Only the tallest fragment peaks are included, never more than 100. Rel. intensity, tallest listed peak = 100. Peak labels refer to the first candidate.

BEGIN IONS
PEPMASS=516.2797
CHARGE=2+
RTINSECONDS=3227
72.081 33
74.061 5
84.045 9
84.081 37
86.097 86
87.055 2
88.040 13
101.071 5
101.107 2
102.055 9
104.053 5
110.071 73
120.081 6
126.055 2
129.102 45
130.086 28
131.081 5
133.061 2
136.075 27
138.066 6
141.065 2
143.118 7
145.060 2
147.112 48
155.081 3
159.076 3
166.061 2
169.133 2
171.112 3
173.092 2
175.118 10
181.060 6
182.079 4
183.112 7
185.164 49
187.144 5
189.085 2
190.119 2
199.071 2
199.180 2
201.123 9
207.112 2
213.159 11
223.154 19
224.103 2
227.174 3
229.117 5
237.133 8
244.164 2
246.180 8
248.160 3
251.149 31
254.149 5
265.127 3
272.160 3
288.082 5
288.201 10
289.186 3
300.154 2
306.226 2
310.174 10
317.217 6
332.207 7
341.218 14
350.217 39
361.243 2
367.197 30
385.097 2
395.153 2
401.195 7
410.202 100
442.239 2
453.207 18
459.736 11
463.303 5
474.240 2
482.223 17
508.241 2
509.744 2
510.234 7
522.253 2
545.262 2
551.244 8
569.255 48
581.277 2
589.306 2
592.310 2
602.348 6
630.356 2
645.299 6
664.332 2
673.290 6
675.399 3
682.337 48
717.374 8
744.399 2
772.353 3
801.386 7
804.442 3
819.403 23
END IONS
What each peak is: y1 (147.11) | y2 (310.17) | y3 (367.20) | y4 (482.22) | y5 (569.26) | y6 (682.34) | y7 (819.40) | y7++ (410.20) | y8++ (459.74) | b2 (213.16) | b3 (350.22) | b4 (463.30) | y1-H2O (129.10) | y1-NH3 (130.09) | y5-H2O (551.24) | y6-H2O (664.33) | y7-H2O (801.39) | y7-H2O++ (401.20) | b3-H2O (332.21) | a2 (185.16) | int. LS-H2O (183.11) | int. LS (201.12) | int. HL-CO (223.15) | int. VH (237.13) | int. HL (251.15) | int. HLSN(deam) (453.21) | immonium V (72.08) | immonium K-NH3 (84.08) | immonium L/I (86.10) | immonium K (101.11) | immonium H (110.07) | immonium Y (136.08)
Suggested sequence: LVHLSN(deam)GYK
Match probability: 99%
Molecular formula: C47H74N12O14
Theoretical neutral mass: 1030.5447 Da
Bonds covered: 8 of 8
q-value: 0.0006
Protein's organism: Saccharomyces cerevisiae
Order not shown by the fragments: none

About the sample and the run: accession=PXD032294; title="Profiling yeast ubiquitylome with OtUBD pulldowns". Sample origin: Saccharomyces cerevisiae. Sample details: material: whole cell lysate, affinity pulldown eluate; medium: YPD; time: mid-exponential phase. Proteolysis was carried out with trypsin. Analysis was carried out on Q Exactive.